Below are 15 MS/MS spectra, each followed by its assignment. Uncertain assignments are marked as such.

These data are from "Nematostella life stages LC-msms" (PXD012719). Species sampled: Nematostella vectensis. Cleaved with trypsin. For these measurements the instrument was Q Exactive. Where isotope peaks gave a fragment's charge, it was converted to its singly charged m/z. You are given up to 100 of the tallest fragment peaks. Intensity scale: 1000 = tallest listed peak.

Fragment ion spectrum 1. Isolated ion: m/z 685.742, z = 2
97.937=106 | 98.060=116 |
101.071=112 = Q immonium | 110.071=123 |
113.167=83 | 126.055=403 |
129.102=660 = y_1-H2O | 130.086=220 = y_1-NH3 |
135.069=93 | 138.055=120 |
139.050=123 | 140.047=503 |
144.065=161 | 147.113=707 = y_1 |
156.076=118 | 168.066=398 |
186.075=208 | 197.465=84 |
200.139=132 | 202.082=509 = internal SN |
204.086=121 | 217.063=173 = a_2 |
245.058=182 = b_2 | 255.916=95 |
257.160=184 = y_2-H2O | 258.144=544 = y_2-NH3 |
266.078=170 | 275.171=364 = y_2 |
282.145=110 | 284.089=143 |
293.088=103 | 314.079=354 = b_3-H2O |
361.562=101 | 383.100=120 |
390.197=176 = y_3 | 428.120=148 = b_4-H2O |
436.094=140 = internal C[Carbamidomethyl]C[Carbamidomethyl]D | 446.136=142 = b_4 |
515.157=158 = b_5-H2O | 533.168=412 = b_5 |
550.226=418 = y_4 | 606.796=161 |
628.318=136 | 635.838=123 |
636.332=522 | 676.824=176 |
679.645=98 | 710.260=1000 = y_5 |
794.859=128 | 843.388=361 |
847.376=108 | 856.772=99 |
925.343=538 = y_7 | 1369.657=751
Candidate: C[Pyro-carbamidomethyl]TSNSQC[Carbamidomethyl]C[Carbamidomethyl]DQK
Probability: 75%

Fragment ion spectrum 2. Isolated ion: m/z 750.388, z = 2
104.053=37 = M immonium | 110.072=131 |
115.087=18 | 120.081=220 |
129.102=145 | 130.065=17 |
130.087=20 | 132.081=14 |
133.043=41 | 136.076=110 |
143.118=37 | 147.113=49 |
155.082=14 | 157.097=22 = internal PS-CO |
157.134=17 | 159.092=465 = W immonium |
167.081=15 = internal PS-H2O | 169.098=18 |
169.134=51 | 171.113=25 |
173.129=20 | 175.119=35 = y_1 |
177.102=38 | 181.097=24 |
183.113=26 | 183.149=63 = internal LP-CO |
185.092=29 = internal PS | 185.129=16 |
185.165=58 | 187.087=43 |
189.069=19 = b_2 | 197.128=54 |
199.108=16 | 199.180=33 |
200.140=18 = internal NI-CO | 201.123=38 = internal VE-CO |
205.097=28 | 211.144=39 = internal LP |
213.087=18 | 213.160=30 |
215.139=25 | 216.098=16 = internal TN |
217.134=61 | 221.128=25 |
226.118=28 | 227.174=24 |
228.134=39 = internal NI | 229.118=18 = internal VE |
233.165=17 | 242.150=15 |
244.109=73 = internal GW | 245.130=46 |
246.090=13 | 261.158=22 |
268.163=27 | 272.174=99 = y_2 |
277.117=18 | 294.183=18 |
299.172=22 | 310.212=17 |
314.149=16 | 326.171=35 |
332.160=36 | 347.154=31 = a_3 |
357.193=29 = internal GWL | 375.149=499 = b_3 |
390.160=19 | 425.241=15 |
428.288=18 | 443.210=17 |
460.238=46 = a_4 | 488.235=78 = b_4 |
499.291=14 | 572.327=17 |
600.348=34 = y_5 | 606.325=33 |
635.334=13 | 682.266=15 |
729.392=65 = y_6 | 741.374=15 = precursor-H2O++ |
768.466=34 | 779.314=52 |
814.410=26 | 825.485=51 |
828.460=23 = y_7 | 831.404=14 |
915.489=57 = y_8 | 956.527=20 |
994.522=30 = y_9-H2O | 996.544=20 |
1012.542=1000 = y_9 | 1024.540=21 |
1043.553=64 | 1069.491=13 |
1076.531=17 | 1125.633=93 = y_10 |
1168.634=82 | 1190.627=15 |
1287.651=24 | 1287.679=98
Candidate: MGWLPSVETNIPR
Probability: 99%

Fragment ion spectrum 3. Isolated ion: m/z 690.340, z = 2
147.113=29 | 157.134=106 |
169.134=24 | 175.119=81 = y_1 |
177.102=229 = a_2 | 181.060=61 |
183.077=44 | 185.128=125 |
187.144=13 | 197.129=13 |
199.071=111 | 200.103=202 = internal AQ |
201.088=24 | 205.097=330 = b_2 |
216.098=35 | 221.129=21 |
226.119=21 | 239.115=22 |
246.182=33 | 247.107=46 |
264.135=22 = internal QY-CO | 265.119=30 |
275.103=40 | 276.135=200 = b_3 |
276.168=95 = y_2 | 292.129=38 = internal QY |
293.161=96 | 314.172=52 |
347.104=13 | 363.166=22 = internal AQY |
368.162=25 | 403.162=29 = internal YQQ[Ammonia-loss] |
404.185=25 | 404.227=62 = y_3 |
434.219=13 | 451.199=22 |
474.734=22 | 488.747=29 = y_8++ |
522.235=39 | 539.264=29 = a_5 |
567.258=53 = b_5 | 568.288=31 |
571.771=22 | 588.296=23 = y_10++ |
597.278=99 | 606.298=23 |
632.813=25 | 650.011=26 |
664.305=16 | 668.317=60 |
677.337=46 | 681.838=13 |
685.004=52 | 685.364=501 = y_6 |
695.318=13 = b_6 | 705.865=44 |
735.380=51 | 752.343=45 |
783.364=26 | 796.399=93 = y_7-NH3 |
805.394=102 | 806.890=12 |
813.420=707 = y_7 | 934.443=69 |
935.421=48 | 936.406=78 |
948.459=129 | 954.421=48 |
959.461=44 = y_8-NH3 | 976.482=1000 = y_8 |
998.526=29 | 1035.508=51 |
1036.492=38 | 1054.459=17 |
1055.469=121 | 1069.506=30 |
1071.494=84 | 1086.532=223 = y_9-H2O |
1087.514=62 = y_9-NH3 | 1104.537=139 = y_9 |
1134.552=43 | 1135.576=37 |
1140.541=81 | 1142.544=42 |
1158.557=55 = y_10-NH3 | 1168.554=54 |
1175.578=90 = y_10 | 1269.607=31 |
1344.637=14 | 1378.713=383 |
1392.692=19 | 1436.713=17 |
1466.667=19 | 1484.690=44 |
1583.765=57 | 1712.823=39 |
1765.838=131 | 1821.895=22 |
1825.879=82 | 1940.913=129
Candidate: GFAQYQQ[Ammonia-loss]GIQTR
Probability: 70%

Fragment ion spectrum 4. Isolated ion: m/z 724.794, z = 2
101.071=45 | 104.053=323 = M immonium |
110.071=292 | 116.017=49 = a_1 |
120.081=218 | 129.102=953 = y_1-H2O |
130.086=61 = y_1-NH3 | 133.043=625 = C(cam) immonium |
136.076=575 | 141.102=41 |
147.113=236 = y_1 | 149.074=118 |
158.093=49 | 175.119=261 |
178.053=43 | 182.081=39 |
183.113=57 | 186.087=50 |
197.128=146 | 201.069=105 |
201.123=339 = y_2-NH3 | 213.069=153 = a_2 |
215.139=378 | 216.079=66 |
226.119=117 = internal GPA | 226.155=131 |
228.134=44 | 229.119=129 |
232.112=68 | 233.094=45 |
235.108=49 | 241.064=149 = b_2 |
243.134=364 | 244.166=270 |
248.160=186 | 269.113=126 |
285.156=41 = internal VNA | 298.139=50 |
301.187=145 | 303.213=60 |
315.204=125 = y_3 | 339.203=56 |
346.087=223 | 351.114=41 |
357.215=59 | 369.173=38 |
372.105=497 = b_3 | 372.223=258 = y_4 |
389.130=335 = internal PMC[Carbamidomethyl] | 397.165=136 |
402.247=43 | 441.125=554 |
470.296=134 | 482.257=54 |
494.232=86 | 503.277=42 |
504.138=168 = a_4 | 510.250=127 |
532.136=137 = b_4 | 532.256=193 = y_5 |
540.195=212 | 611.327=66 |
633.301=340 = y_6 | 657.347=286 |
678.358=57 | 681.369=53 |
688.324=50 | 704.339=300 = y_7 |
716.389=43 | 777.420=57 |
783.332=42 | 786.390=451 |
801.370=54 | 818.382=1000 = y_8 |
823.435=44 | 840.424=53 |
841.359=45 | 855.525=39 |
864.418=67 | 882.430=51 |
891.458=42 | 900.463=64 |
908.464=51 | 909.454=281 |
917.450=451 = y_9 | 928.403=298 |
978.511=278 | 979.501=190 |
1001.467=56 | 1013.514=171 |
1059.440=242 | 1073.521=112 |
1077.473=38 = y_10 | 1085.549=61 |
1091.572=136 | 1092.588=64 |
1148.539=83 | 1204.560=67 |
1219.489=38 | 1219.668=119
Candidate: C[Pyro-carbamidomethyl]PMC[Carbamidomethyl]VNATC[Carbamidomethyl]GPAK
Probability: 70%

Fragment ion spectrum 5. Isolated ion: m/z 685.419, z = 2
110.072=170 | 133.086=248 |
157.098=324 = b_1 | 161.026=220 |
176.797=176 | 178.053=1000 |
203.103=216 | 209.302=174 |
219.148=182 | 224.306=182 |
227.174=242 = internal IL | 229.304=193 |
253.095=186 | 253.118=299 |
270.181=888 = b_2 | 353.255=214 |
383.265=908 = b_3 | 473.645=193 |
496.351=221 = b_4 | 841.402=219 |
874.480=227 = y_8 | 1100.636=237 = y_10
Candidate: [Carbamyl]-LILLLEVLSGEK
Probability: 40%

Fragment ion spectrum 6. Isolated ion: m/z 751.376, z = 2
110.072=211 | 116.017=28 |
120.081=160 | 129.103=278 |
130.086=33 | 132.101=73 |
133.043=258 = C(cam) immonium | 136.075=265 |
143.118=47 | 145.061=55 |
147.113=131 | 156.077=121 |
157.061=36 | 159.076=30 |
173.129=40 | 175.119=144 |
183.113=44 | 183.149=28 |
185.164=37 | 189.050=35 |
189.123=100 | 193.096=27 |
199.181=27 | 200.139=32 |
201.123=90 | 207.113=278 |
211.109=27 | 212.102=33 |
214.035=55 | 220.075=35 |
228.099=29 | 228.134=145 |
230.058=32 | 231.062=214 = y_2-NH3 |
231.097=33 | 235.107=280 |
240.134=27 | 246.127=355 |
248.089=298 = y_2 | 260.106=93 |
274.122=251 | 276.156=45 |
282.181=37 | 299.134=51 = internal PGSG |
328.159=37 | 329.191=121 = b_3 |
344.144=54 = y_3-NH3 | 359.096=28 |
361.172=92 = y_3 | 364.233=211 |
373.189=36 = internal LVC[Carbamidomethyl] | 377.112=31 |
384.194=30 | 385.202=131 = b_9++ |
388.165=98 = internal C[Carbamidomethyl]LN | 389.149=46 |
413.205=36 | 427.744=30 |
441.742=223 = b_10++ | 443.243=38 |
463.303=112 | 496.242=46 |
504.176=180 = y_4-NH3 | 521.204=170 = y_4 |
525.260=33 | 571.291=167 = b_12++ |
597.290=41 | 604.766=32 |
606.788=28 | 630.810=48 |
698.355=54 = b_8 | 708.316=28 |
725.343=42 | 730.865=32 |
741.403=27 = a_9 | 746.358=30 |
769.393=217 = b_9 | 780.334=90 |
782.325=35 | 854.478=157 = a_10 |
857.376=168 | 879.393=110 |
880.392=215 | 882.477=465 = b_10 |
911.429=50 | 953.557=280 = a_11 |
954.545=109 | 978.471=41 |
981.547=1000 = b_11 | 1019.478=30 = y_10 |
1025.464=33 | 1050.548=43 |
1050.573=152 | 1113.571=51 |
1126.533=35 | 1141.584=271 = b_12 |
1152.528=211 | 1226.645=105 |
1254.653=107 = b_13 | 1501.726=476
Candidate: ATRPGSGAALVC[Carbamidomethyl]LND
Probability: 99%
Protein match: N-acetylgalactosamine kinase (NEMVEDRAFT_v1g197607, A7RIH5)

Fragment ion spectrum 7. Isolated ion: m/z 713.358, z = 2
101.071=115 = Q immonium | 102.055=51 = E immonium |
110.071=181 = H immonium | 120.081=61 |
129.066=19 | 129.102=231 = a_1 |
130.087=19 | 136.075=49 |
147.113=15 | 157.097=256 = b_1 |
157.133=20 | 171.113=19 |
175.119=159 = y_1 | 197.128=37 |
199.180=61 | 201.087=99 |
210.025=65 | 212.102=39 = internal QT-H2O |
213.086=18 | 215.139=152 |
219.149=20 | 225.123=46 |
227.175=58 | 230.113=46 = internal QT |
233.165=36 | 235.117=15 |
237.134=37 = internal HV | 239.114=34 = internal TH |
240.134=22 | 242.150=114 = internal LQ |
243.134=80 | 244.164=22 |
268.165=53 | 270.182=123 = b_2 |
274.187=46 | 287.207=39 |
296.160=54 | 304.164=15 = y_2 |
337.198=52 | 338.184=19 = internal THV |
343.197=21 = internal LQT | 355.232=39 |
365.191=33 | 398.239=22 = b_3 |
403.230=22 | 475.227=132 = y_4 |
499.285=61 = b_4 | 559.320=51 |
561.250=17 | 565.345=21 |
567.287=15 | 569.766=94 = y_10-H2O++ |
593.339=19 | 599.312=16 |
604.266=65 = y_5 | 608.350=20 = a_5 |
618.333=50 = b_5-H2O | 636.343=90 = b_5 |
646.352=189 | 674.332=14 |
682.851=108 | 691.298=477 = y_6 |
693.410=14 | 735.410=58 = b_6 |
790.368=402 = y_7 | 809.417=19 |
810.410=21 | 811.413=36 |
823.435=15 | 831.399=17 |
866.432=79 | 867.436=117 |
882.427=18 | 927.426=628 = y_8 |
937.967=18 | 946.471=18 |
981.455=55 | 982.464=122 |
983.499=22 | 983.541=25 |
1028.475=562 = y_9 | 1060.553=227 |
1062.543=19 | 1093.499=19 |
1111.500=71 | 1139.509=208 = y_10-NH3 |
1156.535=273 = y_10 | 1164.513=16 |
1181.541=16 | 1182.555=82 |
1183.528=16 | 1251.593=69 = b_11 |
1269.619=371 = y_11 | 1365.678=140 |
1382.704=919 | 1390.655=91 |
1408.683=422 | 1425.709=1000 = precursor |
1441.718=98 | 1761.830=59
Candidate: [Carbamyl]-LLQTHVSEGNER
Probability: 85%
Protein match: alanine transaminase (NEMVEDRAFT_v1g236165, A7T0S1)

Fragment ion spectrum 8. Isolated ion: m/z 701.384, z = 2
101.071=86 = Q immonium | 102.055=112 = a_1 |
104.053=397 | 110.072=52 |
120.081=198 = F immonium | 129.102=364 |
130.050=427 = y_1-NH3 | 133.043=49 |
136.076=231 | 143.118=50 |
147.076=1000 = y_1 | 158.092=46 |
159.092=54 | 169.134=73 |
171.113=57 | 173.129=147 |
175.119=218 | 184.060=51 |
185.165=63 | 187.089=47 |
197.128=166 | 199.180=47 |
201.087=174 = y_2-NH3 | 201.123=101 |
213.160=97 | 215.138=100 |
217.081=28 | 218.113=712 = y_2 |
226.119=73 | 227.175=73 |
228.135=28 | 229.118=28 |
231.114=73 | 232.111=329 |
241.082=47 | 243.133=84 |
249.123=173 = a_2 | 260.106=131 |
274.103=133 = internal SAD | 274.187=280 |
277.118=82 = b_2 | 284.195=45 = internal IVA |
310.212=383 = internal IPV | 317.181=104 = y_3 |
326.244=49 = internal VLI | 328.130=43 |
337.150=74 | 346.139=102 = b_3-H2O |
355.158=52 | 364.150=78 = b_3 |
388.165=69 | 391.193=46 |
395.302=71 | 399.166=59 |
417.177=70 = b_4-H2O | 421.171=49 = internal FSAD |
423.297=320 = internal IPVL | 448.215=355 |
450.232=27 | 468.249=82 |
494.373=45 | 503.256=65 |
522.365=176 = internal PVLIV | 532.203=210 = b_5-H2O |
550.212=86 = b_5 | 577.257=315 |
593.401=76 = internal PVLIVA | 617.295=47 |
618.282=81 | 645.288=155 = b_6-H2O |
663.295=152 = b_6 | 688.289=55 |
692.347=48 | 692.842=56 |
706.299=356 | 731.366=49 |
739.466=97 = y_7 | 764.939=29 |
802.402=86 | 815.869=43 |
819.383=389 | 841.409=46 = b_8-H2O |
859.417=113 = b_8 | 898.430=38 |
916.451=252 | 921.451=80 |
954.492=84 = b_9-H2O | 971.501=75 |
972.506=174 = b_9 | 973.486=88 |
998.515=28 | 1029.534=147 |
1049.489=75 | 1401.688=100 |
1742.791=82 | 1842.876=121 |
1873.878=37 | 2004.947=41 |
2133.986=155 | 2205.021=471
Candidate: EFSADIPVLIVAQ
Probability: 98%

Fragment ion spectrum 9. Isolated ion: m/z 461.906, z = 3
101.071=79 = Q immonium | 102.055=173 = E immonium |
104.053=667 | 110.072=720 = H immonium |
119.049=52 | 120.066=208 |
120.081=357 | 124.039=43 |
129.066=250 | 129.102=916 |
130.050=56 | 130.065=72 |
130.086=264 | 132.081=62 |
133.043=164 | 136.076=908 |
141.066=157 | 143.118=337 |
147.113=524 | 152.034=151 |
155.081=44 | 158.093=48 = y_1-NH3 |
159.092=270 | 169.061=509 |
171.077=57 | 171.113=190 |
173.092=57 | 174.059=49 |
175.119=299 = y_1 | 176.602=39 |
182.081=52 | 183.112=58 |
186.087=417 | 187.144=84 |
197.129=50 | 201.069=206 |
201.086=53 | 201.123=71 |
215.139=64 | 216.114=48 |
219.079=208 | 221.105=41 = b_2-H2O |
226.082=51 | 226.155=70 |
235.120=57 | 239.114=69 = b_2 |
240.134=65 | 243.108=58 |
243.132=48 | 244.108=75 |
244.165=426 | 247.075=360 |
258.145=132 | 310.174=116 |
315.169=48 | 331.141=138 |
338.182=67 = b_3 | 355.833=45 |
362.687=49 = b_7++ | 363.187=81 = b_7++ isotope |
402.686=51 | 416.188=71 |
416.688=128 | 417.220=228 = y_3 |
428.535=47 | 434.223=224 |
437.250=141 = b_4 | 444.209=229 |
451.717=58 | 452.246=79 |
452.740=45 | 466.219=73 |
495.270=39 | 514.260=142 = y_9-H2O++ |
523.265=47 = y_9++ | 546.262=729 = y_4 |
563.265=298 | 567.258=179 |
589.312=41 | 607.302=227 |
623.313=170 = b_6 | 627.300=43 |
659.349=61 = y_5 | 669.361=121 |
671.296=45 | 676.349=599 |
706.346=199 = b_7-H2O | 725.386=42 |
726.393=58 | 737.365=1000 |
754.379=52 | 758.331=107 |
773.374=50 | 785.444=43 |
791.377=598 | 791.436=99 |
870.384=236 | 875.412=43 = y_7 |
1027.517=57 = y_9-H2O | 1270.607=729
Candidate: HTVVADTLENQR via the M+1 peak
Probability: 98%

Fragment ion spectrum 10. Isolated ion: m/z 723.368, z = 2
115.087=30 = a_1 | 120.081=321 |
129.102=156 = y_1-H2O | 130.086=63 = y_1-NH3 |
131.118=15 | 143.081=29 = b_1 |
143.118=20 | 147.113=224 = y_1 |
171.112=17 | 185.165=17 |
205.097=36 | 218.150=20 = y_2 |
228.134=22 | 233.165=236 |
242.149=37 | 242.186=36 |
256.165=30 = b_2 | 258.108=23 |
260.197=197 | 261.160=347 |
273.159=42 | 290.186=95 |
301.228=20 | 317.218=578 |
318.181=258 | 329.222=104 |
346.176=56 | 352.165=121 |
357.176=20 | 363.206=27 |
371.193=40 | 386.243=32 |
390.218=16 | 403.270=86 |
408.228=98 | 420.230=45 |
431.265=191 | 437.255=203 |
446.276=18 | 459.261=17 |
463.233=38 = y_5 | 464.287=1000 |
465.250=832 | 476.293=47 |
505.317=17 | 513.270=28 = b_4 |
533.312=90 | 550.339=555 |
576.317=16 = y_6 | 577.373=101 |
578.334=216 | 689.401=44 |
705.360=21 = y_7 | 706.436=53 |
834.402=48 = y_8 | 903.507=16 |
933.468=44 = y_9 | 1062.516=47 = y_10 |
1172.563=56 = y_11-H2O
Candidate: [Carbamyl]-VIQEVEELGGMAK
Probability: 40%

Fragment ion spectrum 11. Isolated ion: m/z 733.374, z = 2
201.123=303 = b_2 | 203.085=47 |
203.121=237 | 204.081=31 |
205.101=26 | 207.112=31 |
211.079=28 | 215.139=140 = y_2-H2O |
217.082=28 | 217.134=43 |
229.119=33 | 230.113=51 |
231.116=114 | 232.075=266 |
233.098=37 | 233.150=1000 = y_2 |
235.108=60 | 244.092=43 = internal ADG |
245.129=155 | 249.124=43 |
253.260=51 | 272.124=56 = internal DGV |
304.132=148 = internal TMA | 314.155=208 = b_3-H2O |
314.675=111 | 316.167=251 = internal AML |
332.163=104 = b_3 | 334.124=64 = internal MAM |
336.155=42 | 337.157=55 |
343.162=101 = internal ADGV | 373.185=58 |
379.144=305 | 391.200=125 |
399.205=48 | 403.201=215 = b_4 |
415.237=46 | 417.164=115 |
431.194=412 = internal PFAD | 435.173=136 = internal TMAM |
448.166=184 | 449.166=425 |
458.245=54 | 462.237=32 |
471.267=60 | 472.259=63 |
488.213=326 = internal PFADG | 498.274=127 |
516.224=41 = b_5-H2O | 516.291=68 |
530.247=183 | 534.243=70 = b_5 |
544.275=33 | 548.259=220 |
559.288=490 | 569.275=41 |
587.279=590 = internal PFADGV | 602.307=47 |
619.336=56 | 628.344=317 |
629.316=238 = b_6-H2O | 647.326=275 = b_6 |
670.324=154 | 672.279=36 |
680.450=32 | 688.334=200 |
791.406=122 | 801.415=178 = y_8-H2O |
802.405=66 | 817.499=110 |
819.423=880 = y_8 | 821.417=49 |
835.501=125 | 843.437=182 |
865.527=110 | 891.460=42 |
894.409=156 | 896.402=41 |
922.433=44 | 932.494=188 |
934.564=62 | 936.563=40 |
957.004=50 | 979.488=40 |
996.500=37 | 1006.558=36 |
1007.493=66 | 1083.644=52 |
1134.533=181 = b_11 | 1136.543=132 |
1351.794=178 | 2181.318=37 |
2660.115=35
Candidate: VTMAMLPFADGVTL
Probability: 99%
Protein match: Caffeoyl-CoA O-methyltransferase (NEMVEDRAFT_v1g25565, A7RZ56)

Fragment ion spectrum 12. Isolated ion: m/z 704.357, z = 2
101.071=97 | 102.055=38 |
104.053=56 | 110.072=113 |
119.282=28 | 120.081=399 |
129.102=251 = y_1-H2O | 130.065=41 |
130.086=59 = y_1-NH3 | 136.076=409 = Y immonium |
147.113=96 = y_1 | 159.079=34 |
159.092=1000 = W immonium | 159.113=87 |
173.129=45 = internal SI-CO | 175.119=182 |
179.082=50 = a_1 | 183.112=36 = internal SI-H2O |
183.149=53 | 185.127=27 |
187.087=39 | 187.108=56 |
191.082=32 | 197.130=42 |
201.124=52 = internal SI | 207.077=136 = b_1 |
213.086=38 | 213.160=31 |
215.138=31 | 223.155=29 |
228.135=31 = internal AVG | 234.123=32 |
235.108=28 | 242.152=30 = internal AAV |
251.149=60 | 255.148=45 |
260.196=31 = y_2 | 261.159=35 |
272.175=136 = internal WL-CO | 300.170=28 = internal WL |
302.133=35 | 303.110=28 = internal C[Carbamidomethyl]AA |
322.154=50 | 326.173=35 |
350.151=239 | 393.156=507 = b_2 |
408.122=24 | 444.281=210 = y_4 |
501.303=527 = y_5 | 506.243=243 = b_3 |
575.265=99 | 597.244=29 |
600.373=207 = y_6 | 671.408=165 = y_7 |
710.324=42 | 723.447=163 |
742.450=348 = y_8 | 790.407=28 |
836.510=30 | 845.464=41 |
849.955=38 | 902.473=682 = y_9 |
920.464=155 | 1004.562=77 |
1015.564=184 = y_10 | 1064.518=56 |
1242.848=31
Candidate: [Carbamyl]-YWLC[Carbamidomethyl]AAVGPSIK
Probability: 90%

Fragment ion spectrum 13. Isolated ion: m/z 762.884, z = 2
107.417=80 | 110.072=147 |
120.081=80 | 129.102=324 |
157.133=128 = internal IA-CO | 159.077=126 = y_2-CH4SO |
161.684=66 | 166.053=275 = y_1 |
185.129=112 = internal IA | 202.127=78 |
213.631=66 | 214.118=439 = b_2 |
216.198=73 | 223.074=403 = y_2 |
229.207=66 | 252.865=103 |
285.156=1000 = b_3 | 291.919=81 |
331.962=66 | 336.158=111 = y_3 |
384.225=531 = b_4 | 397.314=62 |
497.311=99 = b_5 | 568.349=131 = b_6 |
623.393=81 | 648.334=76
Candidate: [Carbamyl]-AVAVIAEYLESLGM[Oxidation]
Probability: 90%
Protein match: Profilin (NEMVEDRAFT_v1g246711, A7SQ65)

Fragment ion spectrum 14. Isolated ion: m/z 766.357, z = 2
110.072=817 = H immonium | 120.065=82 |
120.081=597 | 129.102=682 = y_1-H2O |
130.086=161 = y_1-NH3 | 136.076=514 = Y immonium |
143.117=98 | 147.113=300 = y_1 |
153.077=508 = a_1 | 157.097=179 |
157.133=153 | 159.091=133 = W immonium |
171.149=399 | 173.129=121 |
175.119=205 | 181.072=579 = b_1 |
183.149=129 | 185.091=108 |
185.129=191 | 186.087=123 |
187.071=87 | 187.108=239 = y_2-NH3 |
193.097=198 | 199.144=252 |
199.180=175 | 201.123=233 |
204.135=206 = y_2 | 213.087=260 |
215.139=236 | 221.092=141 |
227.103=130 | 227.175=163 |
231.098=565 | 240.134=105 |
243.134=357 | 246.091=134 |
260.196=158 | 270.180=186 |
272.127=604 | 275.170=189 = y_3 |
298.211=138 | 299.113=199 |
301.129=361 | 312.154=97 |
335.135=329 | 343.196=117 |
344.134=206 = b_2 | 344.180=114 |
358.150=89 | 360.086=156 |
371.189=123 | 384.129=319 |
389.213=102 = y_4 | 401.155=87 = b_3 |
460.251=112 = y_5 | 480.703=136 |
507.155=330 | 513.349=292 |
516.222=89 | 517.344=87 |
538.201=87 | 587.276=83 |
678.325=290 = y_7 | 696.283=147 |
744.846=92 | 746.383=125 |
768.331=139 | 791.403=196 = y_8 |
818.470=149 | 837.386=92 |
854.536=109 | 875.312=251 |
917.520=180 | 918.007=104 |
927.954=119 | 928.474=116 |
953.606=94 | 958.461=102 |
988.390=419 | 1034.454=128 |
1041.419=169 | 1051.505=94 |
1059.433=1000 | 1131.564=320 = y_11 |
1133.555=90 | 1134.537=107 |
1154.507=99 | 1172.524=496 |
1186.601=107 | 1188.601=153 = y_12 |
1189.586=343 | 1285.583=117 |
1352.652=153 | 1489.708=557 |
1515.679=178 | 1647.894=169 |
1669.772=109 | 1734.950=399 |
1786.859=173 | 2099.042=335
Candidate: [Carbamyl]-HYGPGWLSMANAGK
Probability: 90%
Protein match: Peptidyl-prolyl cis-trans isomerase (NEMVEDRAFT_v1g215109, A7SNV4)

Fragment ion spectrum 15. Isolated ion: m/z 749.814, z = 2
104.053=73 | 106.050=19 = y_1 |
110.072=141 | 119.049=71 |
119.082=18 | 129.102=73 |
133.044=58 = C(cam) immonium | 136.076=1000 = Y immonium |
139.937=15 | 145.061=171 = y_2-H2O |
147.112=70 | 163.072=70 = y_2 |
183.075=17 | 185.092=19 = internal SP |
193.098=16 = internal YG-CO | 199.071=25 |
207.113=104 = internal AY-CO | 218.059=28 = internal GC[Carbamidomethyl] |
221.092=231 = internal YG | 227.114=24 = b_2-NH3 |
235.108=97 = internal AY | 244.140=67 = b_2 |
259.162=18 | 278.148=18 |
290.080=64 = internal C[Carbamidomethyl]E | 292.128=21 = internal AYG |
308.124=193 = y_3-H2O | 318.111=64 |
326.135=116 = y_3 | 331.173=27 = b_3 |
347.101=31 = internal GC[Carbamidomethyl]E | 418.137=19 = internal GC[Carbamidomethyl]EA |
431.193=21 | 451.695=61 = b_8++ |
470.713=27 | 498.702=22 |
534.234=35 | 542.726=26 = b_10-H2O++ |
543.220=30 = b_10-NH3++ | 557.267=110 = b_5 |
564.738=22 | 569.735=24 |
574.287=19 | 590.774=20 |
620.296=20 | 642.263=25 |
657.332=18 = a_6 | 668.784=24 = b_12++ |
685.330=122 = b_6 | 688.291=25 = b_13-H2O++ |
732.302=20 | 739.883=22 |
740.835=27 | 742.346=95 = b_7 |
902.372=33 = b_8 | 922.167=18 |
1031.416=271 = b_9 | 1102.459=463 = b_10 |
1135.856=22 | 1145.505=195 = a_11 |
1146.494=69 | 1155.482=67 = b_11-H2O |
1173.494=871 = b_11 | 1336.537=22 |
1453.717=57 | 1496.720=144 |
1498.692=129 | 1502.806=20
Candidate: SRSPEQGC[Carbamidomethyl]EAAYGS
Probability: 99%
Protein match: ShKT domain-containing protein (NEMVEDRAFT_v1g240969, A7RVH8)